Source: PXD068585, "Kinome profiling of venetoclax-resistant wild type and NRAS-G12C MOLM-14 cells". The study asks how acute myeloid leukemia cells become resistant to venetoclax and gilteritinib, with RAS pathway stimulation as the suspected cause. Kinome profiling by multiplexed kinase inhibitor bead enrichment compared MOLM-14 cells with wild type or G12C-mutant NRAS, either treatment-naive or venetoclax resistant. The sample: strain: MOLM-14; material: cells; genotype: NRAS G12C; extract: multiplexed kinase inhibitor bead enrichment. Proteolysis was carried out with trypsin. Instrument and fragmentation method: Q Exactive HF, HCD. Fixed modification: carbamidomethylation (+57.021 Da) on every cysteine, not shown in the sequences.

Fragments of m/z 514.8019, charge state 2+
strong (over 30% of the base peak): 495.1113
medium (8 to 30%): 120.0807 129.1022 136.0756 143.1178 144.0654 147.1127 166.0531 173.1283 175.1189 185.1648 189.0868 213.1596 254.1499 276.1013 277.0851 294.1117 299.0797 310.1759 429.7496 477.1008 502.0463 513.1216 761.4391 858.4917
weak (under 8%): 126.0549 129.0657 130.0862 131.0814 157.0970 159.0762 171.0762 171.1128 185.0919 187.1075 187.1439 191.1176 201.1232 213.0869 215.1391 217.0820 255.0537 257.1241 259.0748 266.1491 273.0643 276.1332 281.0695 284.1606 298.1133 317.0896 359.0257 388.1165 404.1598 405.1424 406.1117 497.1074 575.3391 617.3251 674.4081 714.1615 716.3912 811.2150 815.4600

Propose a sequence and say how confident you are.
VAPSVLESVK [almost certain]

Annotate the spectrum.
147.1127 → y1
575.3391 → y5
674.4081 → y6
761.4391 → y7
858.4917 → y8
429.7496 → y8²⁺
171.1128 → b2
129.1022 → y1-H2O
130.0862 → y1-NH3
143.1178 → a2

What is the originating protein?
Ribosomal protein S6 kinase beta-1 (RPS6KB1, P23443), residues 414 to 423.